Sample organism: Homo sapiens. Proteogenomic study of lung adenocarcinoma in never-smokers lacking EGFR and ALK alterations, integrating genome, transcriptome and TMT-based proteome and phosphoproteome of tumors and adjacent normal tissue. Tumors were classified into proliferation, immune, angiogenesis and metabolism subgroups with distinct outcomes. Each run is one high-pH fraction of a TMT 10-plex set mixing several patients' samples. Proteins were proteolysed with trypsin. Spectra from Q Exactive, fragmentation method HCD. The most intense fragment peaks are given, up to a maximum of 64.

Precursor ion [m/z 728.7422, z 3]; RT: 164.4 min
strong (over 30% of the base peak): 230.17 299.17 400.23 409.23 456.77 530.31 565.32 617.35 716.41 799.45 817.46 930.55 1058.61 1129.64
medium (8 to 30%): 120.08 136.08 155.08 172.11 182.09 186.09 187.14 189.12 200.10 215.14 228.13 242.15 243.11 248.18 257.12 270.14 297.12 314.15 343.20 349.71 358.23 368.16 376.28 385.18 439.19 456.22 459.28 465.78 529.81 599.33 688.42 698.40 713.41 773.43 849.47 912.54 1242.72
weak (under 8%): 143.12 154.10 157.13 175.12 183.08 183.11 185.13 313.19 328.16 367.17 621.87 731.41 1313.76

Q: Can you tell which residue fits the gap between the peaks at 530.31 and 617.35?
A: The spacing of 87.04 matches serine (S), whose residue mass is 87.03.

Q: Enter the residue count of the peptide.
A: Number of residues: 20.

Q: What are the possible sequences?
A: [TMT6plex]-QTASVTLQAIAAQNAAVQAV - high, 99%

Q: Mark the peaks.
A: 817.46 -> b6; 716.41 -> b5; 799.45 -> b6-H2O; 617.35 -> b4; 530.31 -> b3; 1129.64 -> b9; 230.17 -> cleaved tag; 930.55 -> b7; 299.17 -> y3-H2O; 1058.61 -> b8; 242.15 -> int(LQ); 200.10 -> int(QA); 912.54 -> b7-H2O; 385.18 -> int(AAQN); 257.12 -> int(NAA); 698.40 -> b5-H2O; 599.33 -> b4-H2O; 314.15 -> int(AQN); 459.28 -> b2; 189.12 -> y2; 358.23 -> b1; 215.14 -> int(TL); 228.13 -> int(VQ); 187.14 -> int(TL-CO); 186.09 -> int(NA); 1242.72 -> b10; 688.42 -> a5; 343.20 -> int(TLQ); 243.11 -> int(QN); 172.11 -> int(QA-CO); 313.19 -> int(LQA); 185.13 -> int(AI); 1313.76 -> b11; 157.13 -> int(AI-CO)

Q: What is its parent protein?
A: MICOS complex subunit MIC60 (IMMT, Q16891), residues 230 to 249.

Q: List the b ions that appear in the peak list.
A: b1, b2, b3, b4, b5, b6, b7, b8, b9, b10 and b11.